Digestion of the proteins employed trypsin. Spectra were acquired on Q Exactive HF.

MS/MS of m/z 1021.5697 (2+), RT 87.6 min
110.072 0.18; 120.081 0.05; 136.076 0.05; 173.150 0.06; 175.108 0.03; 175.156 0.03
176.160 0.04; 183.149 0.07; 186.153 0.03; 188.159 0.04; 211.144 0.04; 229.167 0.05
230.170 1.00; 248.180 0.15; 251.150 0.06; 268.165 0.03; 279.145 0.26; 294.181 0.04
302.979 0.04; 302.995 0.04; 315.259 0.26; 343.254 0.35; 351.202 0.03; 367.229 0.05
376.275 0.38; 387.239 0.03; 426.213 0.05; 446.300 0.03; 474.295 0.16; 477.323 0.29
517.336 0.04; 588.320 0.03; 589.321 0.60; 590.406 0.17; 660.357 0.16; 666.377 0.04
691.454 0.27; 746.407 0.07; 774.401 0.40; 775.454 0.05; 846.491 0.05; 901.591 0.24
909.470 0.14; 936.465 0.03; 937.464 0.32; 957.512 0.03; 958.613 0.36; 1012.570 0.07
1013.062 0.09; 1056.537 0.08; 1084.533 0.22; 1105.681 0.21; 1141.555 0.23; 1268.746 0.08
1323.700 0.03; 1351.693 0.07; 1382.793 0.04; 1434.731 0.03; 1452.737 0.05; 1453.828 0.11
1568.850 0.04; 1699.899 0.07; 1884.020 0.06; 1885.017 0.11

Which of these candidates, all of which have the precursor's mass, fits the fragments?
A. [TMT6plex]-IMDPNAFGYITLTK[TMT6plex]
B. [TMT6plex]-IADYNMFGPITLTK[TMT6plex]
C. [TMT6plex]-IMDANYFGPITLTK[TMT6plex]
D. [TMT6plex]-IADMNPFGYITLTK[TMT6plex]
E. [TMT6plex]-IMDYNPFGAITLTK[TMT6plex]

[TMT6plex]-IMDANYFGPITLTK[TMT6plex], labeled C.

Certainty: 0.99
Labelled peaks:
230.170: whole tag
589.321: b3
774.401: b5
376.275: y1
958.613: y7
343.254: b1
937.464: b6
477.323: y2
691.454: y4
315.259: a1
901.591: y6
1141.555: b8
1084.533: b7
1105.681: y8
590.406: y3
474.295: b2
660.357: b4
909.470: a6
1453.828: y11
1013.062: parent-NH3 2+
1268.746: y9
1056.537: a7
183.149: int(PI-CO)
1351.693: b10
1699.899: y13
1012.570: parent-H2O 2+
746.407: a5
1452.737: b11
136.076: imm. Y
120.081: imm. F
1382.793: y10
211.144: int(PI)
1568.850: y12
1323.700: a10
1434.731: b11-H2O
446.300: a2
268.165: int(GPI)